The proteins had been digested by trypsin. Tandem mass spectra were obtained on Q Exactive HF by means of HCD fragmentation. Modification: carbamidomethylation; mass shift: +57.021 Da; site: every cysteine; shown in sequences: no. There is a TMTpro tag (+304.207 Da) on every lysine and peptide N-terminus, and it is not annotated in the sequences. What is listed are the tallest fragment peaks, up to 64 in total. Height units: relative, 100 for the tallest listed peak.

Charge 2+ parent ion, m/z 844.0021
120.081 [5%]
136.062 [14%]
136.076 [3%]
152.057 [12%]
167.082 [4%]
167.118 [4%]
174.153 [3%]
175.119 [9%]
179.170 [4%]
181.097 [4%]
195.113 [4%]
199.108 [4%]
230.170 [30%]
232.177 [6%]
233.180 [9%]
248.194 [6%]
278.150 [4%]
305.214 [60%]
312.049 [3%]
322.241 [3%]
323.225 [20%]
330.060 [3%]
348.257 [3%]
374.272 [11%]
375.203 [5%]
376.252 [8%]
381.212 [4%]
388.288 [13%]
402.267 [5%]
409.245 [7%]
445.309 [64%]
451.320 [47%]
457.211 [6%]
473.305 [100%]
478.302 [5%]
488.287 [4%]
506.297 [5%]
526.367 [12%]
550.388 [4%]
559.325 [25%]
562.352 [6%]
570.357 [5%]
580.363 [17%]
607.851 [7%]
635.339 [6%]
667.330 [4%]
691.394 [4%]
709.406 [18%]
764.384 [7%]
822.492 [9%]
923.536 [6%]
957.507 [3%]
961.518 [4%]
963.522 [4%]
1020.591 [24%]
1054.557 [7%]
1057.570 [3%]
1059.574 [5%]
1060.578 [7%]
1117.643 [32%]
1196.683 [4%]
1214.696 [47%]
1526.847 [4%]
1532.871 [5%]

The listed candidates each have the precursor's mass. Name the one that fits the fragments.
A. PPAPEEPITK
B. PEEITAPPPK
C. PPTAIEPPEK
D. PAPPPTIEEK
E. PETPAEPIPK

It is D, PAPPPTIEEK. Matched b and y ions per candidate: 6 for A, 2 for B, 3 for C, 13 for D and 2 for E.

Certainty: 99%
Explained peaks:
y1 451.320
y2 580.363
y3 709.406
y4 822.492
y5 923.536
y6 1020.591
y7 1117.643
y7++ 559.325
y8 1214.696
y8++ 607.851
b1 402.267
b2 473.305
b3 570.357
y2-H2O 562.352
y3-H2O 691.394
y8-H2O 1196.683
a1 374.272
a2 445.309
int(PP-CO) 167.118
int(PT-H2O) 181.097
int(PP) 195.113
int(PT) 199.108
int(PPTI) 409.245
int(PPPTI) 506.297
int(PPPTIE) 635.339
int(PPTIEE) 667.330
intact tag 305.214